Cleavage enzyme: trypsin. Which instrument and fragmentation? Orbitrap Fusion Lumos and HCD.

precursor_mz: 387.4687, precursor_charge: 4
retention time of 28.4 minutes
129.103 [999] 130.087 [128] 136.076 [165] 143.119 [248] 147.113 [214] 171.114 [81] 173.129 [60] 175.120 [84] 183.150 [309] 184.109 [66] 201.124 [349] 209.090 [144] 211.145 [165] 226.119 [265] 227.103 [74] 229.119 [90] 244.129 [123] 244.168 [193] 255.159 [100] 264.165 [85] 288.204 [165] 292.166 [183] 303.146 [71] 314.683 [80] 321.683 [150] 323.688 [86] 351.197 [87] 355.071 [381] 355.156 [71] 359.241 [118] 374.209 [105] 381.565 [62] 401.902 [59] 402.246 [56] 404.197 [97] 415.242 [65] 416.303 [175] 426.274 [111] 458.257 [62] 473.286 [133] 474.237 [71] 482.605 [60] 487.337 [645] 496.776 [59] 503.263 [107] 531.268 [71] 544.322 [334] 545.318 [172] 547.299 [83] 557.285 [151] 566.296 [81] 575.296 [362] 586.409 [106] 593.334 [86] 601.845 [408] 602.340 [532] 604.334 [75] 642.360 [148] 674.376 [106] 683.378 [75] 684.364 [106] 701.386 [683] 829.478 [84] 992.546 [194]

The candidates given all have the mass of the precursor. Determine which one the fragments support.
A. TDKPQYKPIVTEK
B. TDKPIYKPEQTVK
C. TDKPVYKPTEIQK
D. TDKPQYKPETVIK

Final answer: B, TDKPIYKPEQTVK.

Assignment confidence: 99%
Ions assigned: y(1)-H2O at 129.103; y(1)-NH3 at 130.087; immonium Y at 136.076; y(1) at 147.113; y(6) 2+ at 351.197; int(PIY) at 374.209; y(7) 2+ at 415.242; y(12) 3+ at 482.605; y(8) 2+ at 496.776; y(10)-NH3 2+ at 593.334; y(10) 2+ at 601.845; y(5) at 604.334; y(6)-H2O at 683.378; y(6)-NH3 at 684.364; y(6) at 701.386; y(7) at 829.478; y(8) at 992.546